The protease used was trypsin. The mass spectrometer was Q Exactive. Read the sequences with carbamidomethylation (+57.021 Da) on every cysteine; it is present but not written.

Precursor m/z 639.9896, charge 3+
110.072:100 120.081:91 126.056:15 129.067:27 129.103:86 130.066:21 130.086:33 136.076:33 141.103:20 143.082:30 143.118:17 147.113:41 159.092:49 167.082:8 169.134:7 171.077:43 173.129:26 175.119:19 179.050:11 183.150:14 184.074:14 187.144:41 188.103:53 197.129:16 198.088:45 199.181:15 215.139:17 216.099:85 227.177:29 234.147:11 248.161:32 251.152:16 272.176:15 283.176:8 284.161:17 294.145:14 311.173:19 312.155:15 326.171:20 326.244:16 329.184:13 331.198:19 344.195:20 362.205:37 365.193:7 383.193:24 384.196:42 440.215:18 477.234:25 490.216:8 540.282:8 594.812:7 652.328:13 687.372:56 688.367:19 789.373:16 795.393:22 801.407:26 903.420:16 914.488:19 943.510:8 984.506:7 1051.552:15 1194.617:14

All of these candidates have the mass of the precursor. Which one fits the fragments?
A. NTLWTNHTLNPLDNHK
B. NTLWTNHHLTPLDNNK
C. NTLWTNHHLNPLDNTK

Choose C, NTLWTNHHLNPLDNTK. In terms of matched b and y ions, the counts are 6 for A, 10 for B and 12 for C.

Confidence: very strong
Peak assignments:
110.072 H immonium
129.103 y(1)-H2O
216.099 b(2)
687.372 y(6)
188.103 a(2)
159.092 W immonium
198.088 b(2)-H2O
187.144 internal-TL-CO
147.113 y(1)
362.205 y(3)
130.086 y(1)-NH3
248.161 y(2)
801.407 y(7)
477.234 y(4)
795.393 y(13)++
326.171 internal-PLD
344.195 y(3)-H2O
914.488 y(8)
311.173 b(3)-H2O
440.215 internal-NPLD
215.139 internal-TL
197.129 internal-TL-H2O
251.152 internal-HL
312.155 b(3)-NH3
1051.552 y(9)
329.184 b(3)
490.216 internal-TNHH
365.193 internal-HLN
594.812 y(10)++